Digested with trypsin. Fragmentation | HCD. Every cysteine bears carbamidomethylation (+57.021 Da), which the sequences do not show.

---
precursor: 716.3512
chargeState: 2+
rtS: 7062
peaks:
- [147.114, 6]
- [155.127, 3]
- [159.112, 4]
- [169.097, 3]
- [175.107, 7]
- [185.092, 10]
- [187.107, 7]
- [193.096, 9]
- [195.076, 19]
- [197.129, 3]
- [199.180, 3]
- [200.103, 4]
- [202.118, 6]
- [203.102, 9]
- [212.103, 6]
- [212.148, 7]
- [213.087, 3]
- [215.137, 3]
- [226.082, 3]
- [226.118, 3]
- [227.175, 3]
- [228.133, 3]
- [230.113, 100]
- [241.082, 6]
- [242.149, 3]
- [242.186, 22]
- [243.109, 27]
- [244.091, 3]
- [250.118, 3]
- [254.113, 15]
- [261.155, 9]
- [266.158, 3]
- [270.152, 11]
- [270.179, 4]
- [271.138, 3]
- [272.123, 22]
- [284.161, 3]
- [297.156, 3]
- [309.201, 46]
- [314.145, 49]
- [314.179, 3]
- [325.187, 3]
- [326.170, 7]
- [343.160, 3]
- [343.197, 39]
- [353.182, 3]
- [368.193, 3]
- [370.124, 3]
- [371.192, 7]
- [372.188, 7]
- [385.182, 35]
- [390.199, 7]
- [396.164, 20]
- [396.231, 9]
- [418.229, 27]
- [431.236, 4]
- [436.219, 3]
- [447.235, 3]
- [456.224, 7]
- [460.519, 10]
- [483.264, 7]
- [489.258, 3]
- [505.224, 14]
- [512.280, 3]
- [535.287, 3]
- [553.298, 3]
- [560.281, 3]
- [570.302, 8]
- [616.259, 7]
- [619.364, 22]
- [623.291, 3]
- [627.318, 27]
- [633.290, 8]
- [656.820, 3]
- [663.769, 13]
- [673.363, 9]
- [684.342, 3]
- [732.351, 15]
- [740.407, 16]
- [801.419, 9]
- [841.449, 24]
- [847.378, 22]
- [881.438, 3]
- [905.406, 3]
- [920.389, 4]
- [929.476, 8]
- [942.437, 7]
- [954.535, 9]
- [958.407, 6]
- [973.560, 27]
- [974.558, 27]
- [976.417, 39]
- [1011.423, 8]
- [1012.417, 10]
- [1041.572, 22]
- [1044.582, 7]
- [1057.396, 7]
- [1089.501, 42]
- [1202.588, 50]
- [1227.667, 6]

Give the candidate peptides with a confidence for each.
{"TQLLQ[+0.9840]DVQDENK": 0.99}

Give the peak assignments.
b2 at 230.11 | y10 at 1202.59 | y9 at 1089.50 | b3 at 343.20 | y8 at 976.42 | y7 at 847.38 | y6 at 732.35 | y4 at 505.22 | y2 at 261.16 | y5 at 633.29 | b3-NH3 at 326.17 | y3 at 390.20 | y5-NH3 at 616.26 | y3-H2O at 372.19 | y1 at 147.11 | y8-H2O at 958.41 | a2 at 202.12 | b2-H2O at 212.10 | b3-H2O at 325.19 | b2-NH3 at 213.09 | y11-H2O(2+) at 656.82 | internal DVQ at 343.16

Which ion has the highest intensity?
The peak at m/z 230.113 is the ion b2, which here means the first 2 residues (TQ), charge 1+.

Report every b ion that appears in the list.
b2 and b3.

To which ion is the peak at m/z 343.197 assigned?
What appears at m/z 343.197 is b3, namely the first 3 residues (TQL), charge 1+.

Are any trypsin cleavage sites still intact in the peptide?
Zero missed sites.